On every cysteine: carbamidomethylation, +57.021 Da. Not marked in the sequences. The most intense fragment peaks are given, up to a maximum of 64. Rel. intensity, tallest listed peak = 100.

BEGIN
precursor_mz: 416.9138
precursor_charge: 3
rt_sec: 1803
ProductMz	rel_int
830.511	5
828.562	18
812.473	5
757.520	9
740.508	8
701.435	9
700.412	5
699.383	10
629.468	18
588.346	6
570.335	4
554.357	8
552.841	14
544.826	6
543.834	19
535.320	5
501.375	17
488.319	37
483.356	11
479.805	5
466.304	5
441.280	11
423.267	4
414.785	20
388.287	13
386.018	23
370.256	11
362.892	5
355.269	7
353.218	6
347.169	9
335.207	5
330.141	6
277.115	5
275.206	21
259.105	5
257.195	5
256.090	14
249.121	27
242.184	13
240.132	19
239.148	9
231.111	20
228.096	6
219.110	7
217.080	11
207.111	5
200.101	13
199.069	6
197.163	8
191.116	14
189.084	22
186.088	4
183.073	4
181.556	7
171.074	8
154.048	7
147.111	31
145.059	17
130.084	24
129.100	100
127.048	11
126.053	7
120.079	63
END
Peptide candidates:
1. GSEFAQKLLKK - confident, 99%
Modifications: none | Molecular formula: C57H97N15O16 | Intensity explained: 72% | Protein match: Extracellular glycoprotein lacritin (LACRT, Q9GZZ8) | Taxon: Homo sapiens | Measured neutral mass: 1247.720 Da
Peak assignments: 129.10 [y1-H2O]; 120.08 [imm. F]; 488.32 [y8++]; 147.11 [y1]; 249.12 [internal EF-CO]; 130.08 [y1-NH3]; 189.08 [internal SE-CO]; 275.21 [y2]; 414.79 [y7++]; 543.83 [y9-H2O++]; 629.47 [y5]; 828.56 [y7]; 145.06 [b2]; 501.38 [y4]; 191.12 [internal FA-CO]; 256.09 [b3-H2O]; 552.84 [y9++]; 388.29 [y3]; 200.10 [internal AQ]; 242.18 [internal KL]; 441.28 [internal AQKL]; 127.05 [b2-H2O]; 217.08 [internal SE]; 347.17 [internal FAQ]; 757.52 [y6]; 740.51 [y6-NH3]; 219.11 [internal FA]; 355.27 [internal KLL]; 199.07 [internal SE-H2O]; 257.20 [y2-H2O]; 479.81 [y8-NH3++]; 277.12 [internal EF]; 259.11 [internal EF-H2O]

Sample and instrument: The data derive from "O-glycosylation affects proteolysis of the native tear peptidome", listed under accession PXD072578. organism=Homo sapiens. Conditions of this sample: material: tear fluid; extract: endogenous peptides (10 kDa filtrate). The peptides were measured without protease digestion. The fragmentation method was HCD, and the measurements were made on Orbitrap Eclipse.